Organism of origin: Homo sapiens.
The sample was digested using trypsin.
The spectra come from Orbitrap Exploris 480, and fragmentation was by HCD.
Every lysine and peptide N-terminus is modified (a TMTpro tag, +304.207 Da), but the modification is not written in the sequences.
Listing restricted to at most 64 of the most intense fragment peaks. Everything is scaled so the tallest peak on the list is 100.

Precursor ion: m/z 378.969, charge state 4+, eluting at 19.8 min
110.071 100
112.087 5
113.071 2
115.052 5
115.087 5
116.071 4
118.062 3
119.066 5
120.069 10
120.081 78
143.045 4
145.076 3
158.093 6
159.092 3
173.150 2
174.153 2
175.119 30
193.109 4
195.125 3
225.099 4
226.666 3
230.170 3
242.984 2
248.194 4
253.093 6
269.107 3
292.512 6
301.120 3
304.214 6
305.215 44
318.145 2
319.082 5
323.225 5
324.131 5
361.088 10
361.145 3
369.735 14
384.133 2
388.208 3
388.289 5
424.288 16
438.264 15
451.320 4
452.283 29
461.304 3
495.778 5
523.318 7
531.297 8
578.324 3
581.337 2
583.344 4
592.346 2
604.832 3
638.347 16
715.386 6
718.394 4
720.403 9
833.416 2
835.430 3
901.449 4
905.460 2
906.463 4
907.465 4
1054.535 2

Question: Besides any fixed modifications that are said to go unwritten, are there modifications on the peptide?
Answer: None.

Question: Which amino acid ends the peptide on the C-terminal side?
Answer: Arginine (R).

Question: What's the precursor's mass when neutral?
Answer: Neutral mass: 1511.847 Da; formula: (m/z − 1.00728) × 4.

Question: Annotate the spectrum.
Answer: 175.119: y1 +R; 304.214: y2++ +K; 369.735: y3++ +M; 438.264: y4++ +H; 292.512: y4+++; 495.778: y5++ +D; 531.297: y6++ +A; 452.283: b1 +F; 523.318: b2 +A; 638.347: b3 +D; 388.208: b4++ +H; 158.093: y1-NH3; 424.288: a1; 225.099: int(DH-CO); 253.093: int(DH); 269.107: int(HM); 324.131: int(ADH); 384.133: int(DHM); 110.071: imm H; 112.087: imm R-NH3; 120.081: imm F; 305.215: tag ion

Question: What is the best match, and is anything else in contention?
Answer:
* FADHMKR, probability 99%